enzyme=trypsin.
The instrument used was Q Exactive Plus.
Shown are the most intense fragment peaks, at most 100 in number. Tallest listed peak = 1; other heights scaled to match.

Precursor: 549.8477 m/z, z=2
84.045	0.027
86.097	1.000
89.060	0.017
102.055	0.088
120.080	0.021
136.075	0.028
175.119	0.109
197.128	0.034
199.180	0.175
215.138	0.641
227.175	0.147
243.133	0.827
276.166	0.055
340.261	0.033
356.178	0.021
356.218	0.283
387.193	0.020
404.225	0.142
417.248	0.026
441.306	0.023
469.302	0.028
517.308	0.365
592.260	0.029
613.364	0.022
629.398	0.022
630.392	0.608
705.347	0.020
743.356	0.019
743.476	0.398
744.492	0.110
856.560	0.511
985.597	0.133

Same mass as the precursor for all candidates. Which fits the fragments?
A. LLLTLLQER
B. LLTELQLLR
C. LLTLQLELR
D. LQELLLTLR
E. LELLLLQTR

E
In terms of matched b and y ions, the counts are 5 for A, 3 for B, 5 for C, 2 for D and 11 for E.

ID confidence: almost certain
Assigned peaks: y1 +R (175.12), y2 +T (276.17), y3 +Q (404.23), y4 +L (517.31), y5 +L (630.39), y6 +L (743.48), y7 +L (856.56), y8 +E (985.60), b2 +LE (243.13), b3 +L (356.22), b4 +L (469.30), y3-NH3 (387.19), y5-NH3 (613.36), a2 (215.14), a4 (441.31), int LL-CO (199.18), int LL (227.18), int LLL (340.26), imm. E-H2O (84.05), imm. L/I (86.10), imm. E (102.06)